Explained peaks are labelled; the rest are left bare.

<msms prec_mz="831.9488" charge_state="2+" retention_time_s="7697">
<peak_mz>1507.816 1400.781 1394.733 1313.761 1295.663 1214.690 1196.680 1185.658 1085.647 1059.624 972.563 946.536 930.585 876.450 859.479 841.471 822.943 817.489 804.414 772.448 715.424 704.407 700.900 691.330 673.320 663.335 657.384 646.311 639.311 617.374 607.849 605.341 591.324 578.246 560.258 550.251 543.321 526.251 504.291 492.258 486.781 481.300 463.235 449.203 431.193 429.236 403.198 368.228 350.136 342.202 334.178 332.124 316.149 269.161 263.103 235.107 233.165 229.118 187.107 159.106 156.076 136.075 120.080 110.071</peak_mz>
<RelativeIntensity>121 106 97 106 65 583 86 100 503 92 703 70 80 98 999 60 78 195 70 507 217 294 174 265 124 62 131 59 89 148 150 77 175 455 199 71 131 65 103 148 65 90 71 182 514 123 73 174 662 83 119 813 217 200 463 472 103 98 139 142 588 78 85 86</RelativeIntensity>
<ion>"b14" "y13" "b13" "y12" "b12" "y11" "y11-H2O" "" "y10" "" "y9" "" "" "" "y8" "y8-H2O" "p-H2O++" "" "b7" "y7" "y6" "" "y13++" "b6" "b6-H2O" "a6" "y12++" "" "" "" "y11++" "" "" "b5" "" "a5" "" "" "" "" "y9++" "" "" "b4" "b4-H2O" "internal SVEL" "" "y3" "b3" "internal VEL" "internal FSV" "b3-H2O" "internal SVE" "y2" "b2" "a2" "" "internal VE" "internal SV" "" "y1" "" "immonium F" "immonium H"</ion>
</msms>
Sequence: DFSVELLSGPHIVLH
Confidence: confident, 99%
Modifications: none | Elemental formula: C77H119N19O22 | Theoretical neutral mass: 1661.8777 Da | Share of listed intensity explained: 80% | Neutral mass: 1661.883 Da | Peptide ends: one end was not made by the enzyme

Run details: Sample source (organism): Heligmosomoides polygyrus bakeri. Experimental condition: material: excretory-secretory products; time: L4 stage (6 days post infection). Digest: trypsin. Instrument | LTQ Orbitrap Elite.